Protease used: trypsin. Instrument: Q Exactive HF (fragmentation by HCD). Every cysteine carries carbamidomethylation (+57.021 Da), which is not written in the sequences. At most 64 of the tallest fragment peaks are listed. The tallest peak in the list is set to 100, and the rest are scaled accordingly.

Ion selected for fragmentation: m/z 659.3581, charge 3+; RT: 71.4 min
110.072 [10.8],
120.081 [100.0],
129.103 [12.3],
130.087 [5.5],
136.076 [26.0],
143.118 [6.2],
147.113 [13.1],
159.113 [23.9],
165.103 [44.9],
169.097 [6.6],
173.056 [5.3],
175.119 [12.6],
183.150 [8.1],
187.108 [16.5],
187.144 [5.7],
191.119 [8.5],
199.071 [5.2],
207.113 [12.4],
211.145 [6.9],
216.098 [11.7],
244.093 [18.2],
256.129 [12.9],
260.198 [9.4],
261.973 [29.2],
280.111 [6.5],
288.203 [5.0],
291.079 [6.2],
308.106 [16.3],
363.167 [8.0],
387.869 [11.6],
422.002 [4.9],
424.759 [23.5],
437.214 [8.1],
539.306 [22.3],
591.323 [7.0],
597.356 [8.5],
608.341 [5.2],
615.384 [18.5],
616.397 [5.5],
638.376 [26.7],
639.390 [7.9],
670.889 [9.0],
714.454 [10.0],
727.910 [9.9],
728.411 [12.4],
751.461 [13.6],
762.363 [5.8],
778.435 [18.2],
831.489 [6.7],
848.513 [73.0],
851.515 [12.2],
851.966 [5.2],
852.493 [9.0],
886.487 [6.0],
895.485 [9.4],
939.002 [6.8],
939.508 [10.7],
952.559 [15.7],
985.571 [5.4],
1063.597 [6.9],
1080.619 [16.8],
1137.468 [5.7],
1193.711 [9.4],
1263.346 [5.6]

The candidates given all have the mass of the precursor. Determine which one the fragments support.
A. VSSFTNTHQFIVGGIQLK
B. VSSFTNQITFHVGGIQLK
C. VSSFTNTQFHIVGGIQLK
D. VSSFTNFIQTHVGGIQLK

Candidate D: VSSFTNFIQTHVGGIQLK. b and y ions matched in the spectrum: 11 for A, 12 for B, 11 for C and 16 for D.

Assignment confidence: very strong
Identified fragments: 110.072 -> imm(H); 120.081 -> imm(F); 129.103 -> y1-H2O; 130.087 -> y1-NH3; 147.113 -> y1; 159.113 -> a2; 169.097 -> b2-H2O; 187.108 -> b2; 216.098 -> int TN; 256.129 -> b3-H2O; 260.198 -> y2; 363.167 -> int FTN; 597.356 -> y11^2; 615.384 -> y6; 670.889 -> y12^2; 714.454 -> y7; 727.910 -> y13^2; 728.411 -> y13^2 isotope; 778.435 -> y14^2; 851.515 -> y8; 851.966 -> y15^2; 886.487 -> y16-H2O^2; 895.485 -> y16^2; 939.002 -> y17^2; 939.508 -> y17^2 isotope; 952.559 -> y9; 1063.597 -> y10-NH3; 1080.619 -> y10; 1193.711 -> y11